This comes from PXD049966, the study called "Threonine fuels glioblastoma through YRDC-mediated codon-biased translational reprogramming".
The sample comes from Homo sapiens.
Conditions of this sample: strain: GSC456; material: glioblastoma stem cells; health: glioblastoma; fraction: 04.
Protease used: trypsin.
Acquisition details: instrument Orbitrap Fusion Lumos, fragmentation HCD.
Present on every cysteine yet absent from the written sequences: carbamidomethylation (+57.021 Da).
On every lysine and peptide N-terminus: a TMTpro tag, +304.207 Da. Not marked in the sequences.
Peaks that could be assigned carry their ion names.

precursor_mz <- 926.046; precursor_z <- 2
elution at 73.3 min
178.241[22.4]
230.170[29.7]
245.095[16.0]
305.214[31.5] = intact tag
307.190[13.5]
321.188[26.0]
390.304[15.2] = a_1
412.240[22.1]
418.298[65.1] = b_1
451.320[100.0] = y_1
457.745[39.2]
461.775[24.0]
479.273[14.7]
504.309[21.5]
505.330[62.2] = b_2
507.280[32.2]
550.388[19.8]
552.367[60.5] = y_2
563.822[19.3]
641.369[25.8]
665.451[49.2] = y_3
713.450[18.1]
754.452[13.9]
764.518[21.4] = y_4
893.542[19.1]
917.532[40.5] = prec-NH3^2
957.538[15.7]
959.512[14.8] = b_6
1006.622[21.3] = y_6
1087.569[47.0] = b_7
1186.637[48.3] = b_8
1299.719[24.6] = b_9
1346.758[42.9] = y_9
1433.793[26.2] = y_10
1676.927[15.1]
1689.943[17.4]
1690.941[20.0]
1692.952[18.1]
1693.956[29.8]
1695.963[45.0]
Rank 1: LSPENNQVLTK
Posterior probability: 99%
Chemical formula: C69[13C]14H141N17[15N]4O25 | Calculated mass: 1850.0759 Da | Explained intensity: 55% | Backbone bonds with an ion: 8 of 10 | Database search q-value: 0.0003 | Taxon: Homo sapiens